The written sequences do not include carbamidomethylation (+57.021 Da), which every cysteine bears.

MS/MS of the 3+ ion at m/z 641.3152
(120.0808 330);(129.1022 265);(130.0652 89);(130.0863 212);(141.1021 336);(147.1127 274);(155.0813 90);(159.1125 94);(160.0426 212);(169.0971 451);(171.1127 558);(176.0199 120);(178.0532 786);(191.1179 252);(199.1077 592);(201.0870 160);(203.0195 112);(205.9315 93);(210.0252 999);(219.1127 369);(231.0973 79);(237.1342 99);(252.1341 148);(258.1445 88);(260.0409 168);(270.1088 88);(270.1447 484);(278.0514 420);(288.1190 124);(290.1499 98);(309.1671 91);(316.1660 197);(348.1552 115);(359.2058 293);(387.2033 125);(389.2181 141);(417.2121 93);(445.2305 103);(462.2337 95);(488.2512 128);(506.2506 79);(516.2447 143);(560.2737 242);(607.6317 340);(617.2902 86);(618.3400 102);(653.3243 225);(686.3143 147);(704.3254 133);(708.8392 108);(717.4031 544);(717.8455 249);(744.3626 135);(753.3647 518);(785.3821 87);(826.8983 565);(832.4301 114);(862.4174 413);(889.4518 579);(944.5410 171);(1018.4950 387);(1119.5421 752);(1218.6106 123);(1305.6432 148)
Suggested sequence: TPAFAESVTEGDVRWEK
Estimated confidence: firm
Modifications: none
Calculated monoisotopic mass: 1920.9218 Da
Mass error: +1.0 ppm
Organism: Homo sapiens
Precursor neutral mass: 1920.924 Da
Residues the ladder does not order: W15-E16
Fragment assignments:
| m/z | ion |
|---|---|
| 1119.5421 | y9 |
| 199.1077 | b2 |
| 889.4518 | y7 |
| 826.8983 | y14²⁺ |
| 171.1127 | a2 |
| 717.4031 | y5 |
| 753.3647 | y13²⁺ |
| 270.1447 | b3 |
| 169.0971 | internal PA |
| 862.4174 | y15²⁺ |
| 1018.4950 | y8 |
| 219.1127 | internal AF |
| 607.6317 | y16³⁺ |
| 141.1021 | internal PA-CO |
| 120.0808 | Imm-F |
| 359.2058 | y5²⁺ |
| 147.1127 | y1 |
| 129.1022 | y1-H2O |
| 191.1179 | internal AF-CO |
| 717.8455 | y12²⁺ |
| 560.2737 | y9²⁺ |
| 653.3243 | y11²⁺ |
| 130.0863 | y1-NH3 |
| 316.1660 | internal PAF |
| 201.0870 | internal AE |
| 252.1341 | b3-H2O |
| 1305.6432 | y11 |
| 686.3143 | b7-H2O |
| 516.2447 | internal PAFAE |
| 389.2181 | a4 |
| 744.3626 | y13-H2O²⁺ |
| 704.3254 | b7 |
| 488.2512 | b5 |
| 387.2033 | internal PAFA |
| 288.1190 | internal AES |
| 1218.6106 | y10 |
| 348.1552 | internal FAE |
| 832.4301 | y6 |
| 708.8392 | y12-H2O²⁺ |
| 445.2305 | y7²⁺ |
| 618.3400 | y4 |
| 290.1499 | internal AFA |
| 462.2337 | y3 |
| 417.2121 | b4 |
| 270.1088 | internal AES-H2O |
| 258.1445 | y2-H2O |
| 785.3821 | b8-H2O |
| 617.2902 | b6 |
| 231.0973 | internal TE |

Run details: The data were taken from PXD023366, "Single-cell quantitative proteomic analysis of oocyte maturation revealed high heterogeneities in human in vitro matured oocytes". Species sampled: Homo sapiens. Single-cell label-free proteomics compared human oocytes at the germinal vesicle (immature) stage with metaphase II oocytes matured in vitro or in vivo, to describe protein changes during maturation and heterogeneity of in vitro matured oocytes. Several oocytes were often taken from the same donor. Sample details: material: oocyte (single cell); time: metaphase II; treatment: in vivo maturation. Peptides were produced with trypsin as the protease. Precursors were fragmented using HCD; instrument: Q Exactive HF.